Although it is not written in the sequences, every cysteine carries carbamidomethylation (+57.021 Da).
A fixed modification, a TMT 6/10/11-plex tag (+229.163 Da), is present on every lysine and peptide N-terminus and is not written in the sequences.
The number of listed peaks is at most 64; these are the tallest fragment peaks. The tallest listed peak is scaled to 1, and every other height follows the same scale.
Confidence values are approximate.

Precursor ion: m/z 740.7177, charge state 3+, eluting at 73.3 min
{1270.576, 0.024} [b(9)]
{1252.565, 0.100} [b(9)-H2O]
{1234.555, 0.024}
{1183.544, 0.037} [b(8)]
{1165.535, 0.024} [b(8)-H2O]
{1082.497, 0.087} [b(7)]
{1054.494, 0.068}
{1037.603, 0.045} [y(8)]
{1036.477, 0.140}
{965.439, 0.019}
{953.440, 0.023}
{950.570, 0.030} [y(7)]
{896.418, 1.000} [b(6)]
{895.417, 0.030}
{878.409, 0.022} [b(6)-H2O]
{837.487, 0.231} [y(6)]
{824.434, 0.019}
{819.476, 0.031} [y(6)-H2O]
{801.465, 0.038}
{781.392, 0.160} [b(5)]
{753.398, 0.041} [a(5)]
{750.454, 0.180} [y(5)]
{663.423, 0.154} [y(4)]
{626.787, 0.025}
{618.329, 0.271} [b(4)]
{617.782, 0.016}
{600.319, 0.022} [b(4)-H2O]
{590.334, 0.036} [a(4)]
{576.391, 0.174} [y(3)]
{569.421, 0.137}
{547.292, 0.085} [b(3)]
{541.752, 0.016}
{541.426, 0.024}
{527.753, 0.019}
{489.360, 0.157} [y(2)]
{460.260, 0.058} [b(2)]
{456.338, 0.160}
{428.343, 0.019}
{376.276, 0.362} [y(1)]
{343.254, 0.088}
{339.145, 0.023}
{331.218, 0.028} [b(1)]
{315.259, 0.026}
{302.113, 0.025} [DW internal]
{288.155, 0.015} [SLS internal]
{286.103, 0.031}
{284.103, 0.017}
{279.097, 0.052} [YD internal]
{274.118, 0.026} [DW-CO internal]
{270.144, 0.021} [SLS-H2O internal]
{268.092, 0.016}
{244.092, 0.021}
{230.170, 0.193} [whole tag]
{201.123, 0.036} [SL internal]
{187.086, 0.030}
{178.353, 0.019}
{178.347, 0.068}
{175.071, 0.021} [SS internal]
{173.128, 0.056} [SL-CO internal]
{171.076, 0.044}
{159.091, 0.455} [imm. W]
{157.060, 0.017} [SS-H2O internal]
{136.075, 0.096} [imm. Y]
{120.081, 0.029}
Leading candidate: TESAYDWTSLSSSSIK [almost certain]
Mods: only the fixed ones
Chemical formula: C92[13C]8H156N20[15N]2O34
Calculated monoisotopic mass: 2219.1363 Da
Explained intensity: 79%
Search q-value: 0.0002
Observed mass: 2219.131 Da
Order taken from the database: none

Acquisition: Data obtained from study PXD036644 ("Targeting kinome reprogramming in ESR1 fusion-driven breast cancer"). Organisms in this study: Homo sapiens and Mus musculus. The sample: material: patient-derived xenograft tumor; clinical group: ER-positive breast cancer; fraction: 05. Digested with trypsin. Spectra were acquired by HCD fragmentation; the instrument was LTQ Orbitrap.